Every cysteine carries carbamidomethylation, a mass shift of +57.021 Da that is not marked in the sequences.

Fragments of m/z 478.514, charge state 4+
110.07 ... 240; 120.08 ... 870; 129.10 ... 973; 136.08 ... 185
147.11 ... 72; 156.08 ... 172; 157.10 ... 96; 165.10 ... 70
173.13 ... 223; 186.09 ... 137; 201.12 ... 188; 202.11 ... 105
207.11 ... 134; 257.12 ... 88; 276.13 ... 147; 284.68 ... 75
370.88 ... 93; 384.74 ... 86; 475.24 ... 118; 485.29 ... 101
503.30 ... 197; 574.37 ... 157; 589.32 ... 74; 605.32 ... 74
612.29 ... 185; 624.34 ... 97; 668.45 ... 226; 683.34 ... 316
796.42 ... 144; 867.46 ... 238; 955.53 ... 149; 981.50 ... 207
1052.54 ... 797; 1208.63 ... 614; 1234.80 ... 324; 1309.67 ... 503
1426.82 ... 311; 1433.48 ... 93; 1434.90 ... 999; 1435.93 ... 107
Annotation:
imm. H	110.07
imm. F	120.08
int GV-CO	129.10
imm. Y	136.08
y1	156.08
int GV	157.10
int VT-CO	173.13
int AN	186.09
int VT	201.12
int ANA	257.12
b2	276.13
y3	475.24
b4	503.30
y5	683.34
y6	796.42
y7	867.46
y8	981.50
y9	1052.54
y11	1208.63
y12	1309.67
Sequence: FQKVVTGVANALAHRYH (secure)
PTMs: none
Molecular formula: C87H135N27O22
Matched intensity: 65%
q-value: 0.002
Organism: Bos taurus
Observed mass: 1910.027 Da

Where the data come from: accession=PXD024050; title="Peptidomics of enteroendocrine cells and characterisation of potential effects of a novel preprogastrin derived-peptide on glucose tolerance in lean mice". The sample was obtained from Mus musculus. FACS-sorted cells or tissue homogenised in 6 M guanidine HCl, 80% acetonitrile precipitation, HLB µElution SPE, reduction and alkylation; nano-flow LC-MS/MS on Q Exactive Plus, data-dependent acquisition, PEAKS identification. Proteolytic digestion was not part of the sample preparation.